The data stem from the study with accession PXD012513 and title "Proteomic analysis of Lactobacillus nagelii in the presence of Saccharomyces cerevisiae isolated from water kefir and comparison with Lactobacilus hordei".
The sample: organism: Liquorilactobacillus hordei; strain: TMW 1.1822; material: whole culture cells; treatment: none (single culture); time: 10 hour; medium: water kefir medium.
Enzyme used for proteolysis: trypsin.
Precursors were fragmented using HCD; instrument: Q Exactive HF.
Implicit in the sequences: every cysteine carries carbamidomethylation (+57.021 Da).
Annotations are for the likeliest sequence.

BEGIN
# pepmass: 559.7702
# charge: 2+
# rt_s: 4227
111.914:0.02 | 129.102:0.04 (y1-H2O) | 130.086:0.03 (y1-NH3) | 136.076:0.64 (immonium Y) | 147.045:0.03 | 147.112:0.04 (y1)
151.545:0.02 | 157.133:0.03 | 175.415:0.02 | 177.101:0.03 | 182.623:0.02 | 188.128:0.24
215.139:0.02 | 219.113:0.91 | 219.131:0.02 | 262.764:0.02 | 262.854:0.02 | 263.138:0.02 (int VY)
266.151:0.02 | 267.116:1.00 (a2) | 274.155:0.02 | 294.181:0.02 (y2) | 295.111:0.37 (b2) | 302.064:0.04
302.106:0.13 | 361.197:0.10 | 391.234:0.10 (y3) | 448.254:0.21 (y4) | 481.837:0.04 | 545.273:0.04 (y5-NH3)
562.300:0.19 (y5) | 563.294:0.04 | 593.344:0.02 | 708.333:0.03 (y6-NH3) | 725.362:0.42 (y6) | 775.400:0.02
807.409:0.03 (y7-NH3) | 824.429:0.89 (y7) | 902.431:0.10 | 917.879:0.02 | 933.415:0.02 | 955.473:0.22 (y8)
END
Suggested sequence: YMVYNGPFK
Assignment confidence: 99%
PTMs: none | Theoretical neutral mass: 1117.5267 Da | Mass error: -0.7 ppm | Bonds covered: 8 of 8 | Residues whose order the peaks leave open: none